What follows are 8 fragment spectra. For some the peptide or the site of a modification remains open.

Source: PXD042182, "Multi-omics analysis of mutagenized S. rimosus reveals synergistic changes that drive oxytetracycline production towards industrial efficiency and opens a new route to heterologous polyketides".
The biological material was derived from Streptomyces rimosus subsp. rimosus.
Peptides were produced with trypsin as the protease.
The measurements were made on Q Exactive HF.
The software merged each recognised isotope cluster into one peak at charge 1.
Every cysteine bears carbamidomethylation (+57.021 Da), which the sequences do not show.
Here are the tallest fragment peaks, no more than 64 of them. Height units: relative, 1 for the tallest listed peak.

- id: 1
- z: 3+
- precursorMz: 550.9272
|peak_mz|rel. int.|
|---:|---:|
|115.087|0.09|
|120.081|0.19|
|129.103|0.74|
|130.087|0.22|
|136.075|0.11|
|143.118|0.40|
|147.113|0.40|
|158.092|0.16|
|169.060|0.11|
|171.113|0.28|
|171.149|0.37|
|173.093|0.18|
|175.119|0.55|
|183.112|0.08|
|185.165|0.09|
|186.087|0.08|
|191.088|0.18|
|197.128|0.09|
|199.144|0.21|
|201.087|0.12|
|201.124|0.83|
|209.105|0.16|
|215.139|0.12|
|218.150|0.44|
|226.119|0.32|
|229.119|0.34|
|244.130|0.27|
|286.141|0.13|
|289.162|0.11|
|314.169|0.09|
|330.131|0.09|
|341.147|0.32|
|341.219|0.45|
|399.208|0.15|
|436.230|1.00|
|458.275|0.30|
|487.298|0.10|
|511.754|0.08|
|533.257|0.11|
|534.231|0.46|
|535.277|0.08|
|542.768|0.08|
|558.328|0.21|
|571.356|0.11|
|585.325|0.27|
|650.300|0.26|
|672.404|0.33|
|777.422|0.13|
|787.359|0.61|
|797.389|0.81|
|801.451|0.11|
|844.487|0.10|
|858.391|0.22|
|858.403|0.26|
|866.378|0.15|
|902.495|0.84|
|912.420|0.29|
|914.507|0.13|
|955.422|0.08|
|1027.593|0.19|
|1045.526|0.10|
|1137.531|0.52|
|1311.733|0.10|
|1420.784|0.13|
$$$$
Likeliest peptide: DLLGDPQDPDSVHSR
Estimated probability: 90%
Cleavages seen: 6 of 14
Protein: Tyrocidine synthase 3 (tycC3, A0ABY3YY77)
Position in protein: 1184-1198
Observed mass: 1649.760 Da
Fragment matches: 175.119 is y1 | 399.208 is y3 | 797.389 is y7 | 912.420 is y8 | 1137.531 is y10 | 229.119 is b2 | 158.092 is y1-NH3 | 201.124 is a2 | 286.141 is int LGD | 341.147 is int DPQ

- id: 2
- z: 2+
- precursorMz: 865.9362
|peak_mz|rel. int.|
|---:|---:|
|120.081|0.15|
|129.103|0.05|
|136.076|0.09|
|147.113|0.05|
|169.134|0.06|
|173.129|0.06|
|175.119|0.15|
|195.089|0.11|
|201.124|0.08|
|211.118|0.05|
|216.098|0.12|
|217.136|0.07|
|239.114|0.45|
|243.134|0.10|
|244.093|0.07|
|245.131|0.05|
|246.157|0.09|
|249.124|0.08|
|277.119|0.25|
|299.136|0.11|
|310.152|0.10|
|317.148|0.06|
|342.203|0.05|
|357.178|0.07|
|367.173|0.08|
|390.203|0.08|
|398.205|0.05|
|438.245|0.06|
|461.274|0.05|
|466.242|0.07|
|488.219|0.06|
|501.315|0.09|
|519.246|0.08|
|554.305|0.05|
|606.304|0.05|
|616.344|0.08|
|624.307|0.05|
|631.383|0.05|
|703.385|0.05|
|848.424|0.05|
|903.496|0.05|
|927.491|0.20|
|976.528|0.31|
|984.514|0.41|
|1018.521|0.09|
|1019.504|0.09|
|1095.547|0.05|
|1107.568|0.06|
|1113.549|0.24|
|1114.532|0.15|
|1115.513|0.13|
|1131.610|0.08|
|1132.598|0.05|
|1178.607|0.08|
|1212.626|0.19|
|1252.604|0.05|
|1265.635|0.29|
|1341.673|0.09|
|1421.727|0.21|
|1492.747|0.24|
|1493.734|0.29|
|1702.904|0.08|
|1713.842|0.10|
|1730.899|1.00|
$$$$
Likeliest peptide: THAGVSAMPFPELFAR
Estimated probability: 99%
Cleavages seen: 9 of 15
Protein: Tyrocidine synthase 3 (tycC3, A0ABY3YY77)
Position in protein: 5-20
Observed mass: 1729.858 Da
Fragment matches: 175.119 is y1 | 246.157 is y2 | 976.528 is y8 | 1107.568 is y9 | 1178.607 is y10 | 1265.635 is y11 | 1421.727 is y13 | 239.114 is b2 | 310.152 is b3 | 367.173 is b4 | 466.242 is b5 | 624.307 is b7 | 606.304 is b7-H2O | 211.118 is a2 | 438.245 is a5 | 390.203 is int ELF | 120.081 is F immonium

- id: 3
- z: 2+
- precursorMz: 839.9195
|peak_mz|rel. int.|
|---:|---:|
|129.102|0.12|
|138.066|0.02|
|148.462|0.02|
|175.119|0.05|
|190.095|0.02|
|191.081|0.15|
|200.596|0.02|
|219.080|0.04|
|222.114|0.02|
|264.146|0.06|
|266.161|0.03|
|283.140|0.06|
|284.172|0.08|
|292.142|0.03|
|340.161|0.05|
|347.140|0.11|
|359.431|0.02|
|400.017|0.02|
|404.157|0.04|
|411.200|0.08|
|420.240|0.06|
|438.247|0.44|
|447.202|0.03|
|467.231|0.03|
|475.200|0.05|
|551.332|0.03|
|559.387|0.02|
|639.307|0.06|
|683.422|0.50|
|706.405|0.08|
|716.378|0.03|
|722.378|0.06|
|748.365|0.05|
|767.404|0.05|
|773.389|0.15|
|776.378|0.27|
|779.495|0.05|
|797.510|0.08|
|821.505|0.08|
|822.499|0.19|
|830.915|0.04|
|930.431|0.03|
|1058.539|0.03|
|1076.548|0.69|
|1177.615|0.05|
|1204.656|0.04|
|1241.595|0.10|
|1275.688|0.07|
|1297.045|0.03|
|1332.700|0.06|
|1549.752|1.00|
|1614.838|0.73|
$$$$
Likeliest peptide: M[Oxidation]AQGAKPGEGGQLPGHK
Estimated probability: 99%
Cleavages seen: 8 of 16
Protein: Glutamate synthase (NADPH) large chain (gltB1, A0ABY3ZAX9)
Position in protein: 976-992
Observed mass: 1677.824 Da
Fragment matches: 284.172 is y2 | 438.247 is y4 | 551.332 is y5 | 1076.548 is y11 | 1204.656 is y12 | 1275.688 is y13 | 1332.700 is y14 | 219.080 is b2 | 347.140 is b3 | 404.157 is b4 | 475.200 is b5 | 1241.595 is b13 | 129.102 is y1-H2O | 266.161 is y2-H2O | 1058.539 is y11-H2O | 722.378 is y15-NH3 2+ | 283.140 is b3-CH4SO | 340.161 is b4-CH4SO | 411.200 is b5-CH4SO | 447.202 is a5 | 830.915 is precursor-H2O 2+ | 292.142 is int PGH

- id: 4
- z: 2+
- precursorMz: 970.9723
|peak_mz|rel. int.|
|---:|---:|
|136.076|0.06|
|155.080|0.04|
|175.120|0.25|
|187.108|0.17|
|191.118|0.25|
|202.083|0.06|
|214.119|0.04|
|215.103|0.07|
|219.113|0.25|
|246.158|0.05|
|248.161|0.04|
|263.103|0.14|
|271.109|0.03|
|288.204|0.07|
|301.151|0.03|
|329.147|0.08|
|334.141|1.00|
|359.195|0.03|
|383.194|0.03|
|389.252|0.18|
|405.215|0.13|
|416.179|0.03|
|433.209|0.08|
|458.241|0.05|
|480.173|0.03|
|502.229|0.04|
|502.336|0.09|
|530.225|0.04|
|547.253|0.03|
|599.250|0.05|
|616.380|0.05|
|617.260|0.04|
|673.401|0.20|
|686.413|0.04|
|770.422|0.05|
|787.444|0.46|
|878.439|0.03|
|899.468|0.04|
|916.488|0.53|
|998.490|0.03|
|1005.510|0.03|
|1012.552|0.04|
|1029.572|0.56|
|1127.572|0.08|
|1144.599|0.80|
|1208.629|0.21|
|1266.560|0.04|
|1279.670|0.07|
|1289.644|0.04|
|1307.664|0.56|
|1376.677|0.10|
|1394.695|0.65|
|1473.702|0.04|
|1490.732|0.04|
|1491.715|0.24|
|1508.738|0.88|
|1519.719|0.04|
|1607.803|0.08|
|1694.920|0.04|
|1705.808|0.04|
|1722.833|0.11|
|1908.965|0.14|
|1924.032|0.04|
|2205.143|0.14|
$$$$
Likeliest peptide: AFDVNSYDLENGNLTIR
Estimated probability: 99%
Cleavages seen: 15 of 16
Protein: Ser or Arg-related nuclear matrix protein (SRIMR7_12400, A0ABY3YZN4)
Position in protein: 87-103
Observed mass: 1939.930 Da
Fragment matches: 175.120 is y1 | 288.204 is y2 | 389.252 is y3 | 502.336 is y4 | 616.380 is y5 | 673.401 is y6 | 787.444 is y7 | 916.488 is y8 | 1029.572 is y9 | 1144.599 is y10 | 1307.664 is y11 | 1394.695 is y12 | 1508.738 is y13 | 1607.803 is y14 | 1722.833 is y15 | 219.113 is b2 | 334.141 is b3 | 433.209 is b4 | 547.253 is b5 | 770.422 is y7-NH3 | 899.468 is y8-NH3 | 1012.552 is y9-NH3 | 1127.572 is y10-NH3 | 1289.644 is y11-H2O | 1376.677 is y12-H2O | 1490.732 is y13-H2O | 1491.715 is y13-NH3 | 1705.808 is y15-NH3 | 530.225 is b5-NH3 | 617.260 is b6-NH3 | 191.118 is a2 | 405.215 is a4 | 187.108 is int DV-CO | 202.083 is int NS | 214.119 is int VN | 215.103 is int DV | 263.103 is int FD | 301.151 is int VNS | 329.147 is int DVN | 416.179 is int DVNS | 480.173 is int NSYD | 136.076 is Y immonium

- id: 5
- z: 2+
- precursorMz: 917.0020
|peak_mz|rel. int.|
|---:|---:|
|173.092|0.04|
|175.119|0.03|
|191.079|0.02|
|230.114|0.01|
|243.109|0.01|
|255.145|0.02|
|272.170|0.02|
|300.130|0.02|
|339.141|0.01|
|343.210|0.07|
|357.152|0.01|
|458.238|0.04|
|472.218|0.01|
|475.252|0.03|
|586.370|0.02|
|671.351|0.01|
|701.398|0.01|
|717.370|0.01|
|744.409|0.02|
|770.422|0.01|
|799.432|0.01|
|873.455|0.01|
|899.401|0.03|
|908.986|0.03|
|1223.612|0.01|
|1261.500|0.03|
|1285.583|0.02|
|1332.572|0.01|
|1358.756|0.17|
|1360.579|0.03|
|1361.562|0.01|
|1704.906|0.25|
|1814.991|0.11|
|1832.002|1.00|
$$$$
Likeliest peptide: SRRPLAPSPAPLDEAGAK
Estimated probability: 60%
Observed mass: 1831.989 Da
Fragment matches: 475.252 is y5 | 1223.612 is y13 | 1358.756 is b13 | 744.409 is b14 2+ | 799.432 is b16-H2O 2+

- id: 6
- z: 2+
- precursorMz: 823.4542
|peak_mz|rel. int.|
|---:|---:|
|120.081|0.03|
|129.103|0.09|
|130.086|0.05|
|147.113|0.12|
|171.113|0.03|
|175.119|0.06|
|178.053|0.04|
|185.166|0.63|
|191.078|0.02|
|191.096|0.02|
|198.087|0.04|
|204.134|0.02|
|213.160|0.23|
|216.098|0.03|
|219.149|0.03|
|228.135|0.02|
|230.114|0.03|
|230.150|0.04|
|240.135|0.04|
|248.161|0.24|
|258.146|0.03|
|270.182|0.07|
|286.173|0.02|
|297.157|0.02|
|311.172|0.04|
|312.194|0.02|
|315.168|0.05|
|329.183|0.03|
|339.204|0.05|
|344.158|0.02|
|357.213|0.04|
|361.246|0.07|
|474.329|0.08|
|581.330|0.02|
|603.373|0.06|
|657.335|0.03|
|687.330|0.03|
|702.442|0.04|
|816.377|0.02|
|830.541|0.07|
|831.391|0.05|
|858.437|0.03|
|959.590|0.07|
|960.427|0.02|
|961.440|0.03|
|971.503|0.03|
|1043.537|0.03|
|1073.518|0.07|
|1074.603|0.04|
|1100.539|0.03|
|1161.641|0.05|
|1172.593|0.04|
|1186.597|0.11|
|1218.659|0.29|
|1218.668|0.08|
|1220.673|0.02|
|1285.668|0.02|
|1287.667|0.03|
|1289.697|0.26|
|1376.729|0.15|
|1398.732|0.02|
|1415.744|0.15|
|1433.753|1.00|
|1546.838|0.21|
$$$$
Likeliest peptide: VIGSAGSDEKVELLTK
Estimated probability: 99%
Cleavages seen: 15 of 15
Protein: NADP-dependent oxidoreductase YfmJ (yfmJ3, A0ABY3Z913)
Position in protein: 178-193
Observed mass: 1644.894 Da
Fragment matches: 147.113 is y1 | 248.161 is y2 | 361.246 is y3 | 474.329 is y4 | 603.373 is y5 | 702.442 is y6 | 830.541 is y7 | 1074.603 is y9 | 1161.641 is y10 | 1218.659 is y11 | 1289.697 is y12 | 1376.729 is y13 | 1433.753 is y14 | 1546.838 is y15 | 213.160 is b2 | 270.182 is b3 | 357.213 is b4 | 687.330 is b8 | 816.377 is b9 | 1043.537 is b11 | 1172.593 is b12 | 1285.668 is b13 | 129.103 is y1-H2O | 130.086 is y1-NH3 | 230.150 is y2-H2O | 1415.744 is y14-H2O | 339.204 is b4-H2O | 185.166 is a2 | 171.113 is int IG | 198.087 is int GSA-H2O | 216.098 is int GSA | 240.135 is int EK-H2O | 258.146 is int EK | 329.183 is int IGSA

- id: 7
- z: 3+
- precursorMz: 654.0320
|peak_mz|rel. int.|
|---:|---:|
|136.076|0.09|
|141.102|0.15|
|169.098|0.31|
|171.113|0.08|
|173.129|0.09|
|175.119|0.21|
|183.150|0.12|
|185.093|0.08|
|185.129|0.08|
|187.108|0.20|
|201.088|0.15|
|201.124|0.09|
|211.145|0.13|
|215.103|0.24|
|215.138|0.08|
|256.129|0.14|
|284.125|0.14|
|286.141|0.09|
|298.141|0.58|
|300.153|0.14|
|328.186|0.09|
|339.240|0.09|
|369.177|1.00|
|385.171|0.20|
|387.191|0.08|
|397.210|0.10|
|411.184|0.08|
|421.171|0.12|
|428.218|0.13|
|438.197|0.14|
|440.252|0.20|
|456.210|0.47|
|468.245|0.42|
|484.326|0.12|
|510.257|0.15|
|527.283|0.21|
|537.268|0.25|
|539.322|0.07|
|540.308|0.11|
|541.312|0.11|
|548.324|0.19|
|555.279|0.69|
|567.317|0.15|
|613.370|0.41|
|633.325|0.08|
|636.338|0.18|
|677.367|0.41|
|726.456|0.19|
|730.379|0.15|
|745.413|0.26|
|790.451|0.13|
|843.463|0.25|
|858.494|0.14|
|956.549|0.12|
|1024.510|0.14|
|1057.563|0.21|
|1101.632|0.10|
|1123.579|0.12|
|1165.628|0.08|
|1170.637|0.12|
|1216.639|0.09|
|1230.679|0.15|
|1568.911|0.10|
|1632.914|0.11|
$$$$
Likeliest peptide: VDLPLKEFDLLEM[Oxidation]LLR
Estimated probability: 99%
Cleavages seen: 8 of 15
Protein: Sensory transduction protein RegX3 (regX1, A0ABY3Z1A2)
Position in protein: 151-166
Observed mass: 1959.074 Da
Fragment matches: 175.119 is y1 | 548.324 is y4 | 677.367 is y5 | 790.451 is y6 | 1165.628 is y9 | 1632.914 is y13 | 215.103 is b2 | 328.186 is b3 | 1057.563 is b9 | 1170.637 is b10 | 484.326 is y4-CH4SO | 613.370 is y5-CH4SO | 726.456 is y6-CH4SO | 1101.632 is y9-CH4SO | 1230.679 is y10-CH4SO | 1568.911 is y13-CH4SO | 187.108 is a2

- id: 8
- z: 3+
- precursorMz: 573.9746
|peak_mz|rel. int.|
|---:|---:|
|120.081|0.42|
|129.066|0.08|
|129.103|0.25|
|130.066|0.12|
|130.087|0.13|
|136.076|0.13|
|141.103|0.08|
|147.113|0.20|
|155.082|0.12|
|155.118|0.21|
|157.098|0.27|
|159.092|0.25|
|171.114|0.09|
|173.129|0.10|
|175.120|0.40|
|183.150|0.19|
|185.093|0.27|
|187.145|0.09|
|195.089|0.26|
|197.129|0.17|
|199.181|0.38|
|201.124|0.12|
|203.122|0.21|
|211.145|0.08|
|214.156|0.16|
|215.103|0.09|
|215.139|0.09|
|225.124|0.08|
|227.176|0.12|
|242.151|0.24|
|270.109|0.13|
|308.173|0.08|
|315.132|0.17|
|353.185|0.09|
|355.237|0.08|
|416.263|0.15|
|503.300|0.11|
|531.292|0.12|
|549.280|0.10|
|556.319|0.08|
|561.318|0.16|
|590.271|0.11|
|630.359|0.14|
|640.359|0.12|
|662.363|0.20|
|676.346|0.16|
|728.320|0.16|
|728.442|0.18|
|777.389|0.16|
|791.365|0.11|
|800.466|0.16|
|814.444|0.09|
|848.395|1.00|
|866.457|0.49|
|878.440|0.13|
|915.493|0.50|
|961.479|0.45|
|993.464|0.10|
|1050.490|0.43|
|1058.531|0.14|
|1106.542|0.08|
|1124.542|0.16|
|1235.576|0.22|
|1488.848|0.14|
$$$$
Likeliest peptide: LLQIQEEPEHGLWK
Estimated probability: 99%
Cleavages seen: 7 of 13
Protein: Ski2-like helicase (SRIMR7_04570, A0ABY3YTS5)
Position in protein: 783-796
Observed mass: 1718.902 Da
Fragment matches: 147.113 is y1 | 503.300 is y4 | 640.359 is y5 | 866.457 is y7 | 1124.542 is y9 | 227.176 is b2 | 355.237 is b3 | 129.103 is y1-H2O | 130.087 is y1-NH3 | 1106.542 is y9-H2O | 1235.576 is y10-NH3 | 199.181 is a2 | 159.092 is W immonium